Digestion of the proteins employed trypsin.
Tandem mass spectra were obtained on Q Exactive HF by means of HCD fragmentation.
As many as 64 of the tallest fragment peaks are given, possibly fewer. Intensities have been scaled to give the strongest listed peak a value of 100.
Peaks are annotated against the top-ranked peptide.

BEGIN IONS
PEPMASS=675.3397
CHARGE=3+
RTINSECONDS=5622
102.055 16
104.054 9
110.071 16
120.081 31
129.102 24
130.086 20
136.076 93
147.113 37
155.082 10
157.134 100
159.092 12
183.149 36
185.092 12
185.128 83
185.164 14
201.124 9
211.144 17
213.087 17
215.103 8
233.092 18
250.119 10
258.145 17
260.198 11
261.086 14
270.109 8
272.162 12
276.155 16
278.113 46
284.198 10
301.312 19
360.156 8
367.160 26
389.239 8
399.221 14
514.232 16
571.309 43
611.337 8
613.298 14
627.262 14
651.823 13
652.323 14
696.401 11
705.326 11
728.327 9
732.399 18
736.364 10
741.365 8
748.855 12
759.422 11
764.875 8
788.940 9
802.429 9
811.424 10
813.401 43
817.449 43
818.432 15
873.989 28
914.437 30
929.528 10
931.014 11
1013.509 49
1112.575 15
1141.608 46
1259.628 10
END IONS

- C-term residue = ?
  K = lysine.

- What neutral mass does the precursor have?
  2022.997 Da. Working: subtract the proton mass 1.00728 from the m/z, then multiply by 3.

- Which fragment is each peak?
  y1+ +K 147.11
y2+ +L 260.20
y6+ 696.40
y7+ +D 811.42
y8+ +C 914.44
y9+ +V 1013.51
y10+ +V 1112.58
y11+ +F 1259.63
y13++ +PD 736.36
y14++ +G 764.88
y15++ +P 813.40
b2+ +AL 185.13
b3+ +V 284.20
b4+ +D 399.22
y1-H2O+ 129.10
y1-NH3+ 130.09
a2+ 157.13
internal DPG 270.11
internal PDF 360.16
internal DPGP 367.16
internal PGPDF 514.23
internal PGPDFV 613.30
immonium E 102.06
immonium H 110.07
immonium F 120.08

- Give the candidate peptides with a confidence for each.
  ALVDPGPDFVVCDEGHILK (confidence 90%)

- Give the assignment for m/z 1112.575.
  m/z 1112.575 represents y10+, namely the last 10 residues (VVCDEGHILK), charge 1+.

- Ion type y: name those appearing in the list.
  y1, y2, y6, y7, y8, y9, y10, y11, y13, y14 and y15.

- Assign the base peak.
  The annotation at m/z 157.134 is a2+, which stands for the first 2 residues (AL), charge 1+, minus CO.

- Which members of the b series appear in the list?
  b2, b3 and b4.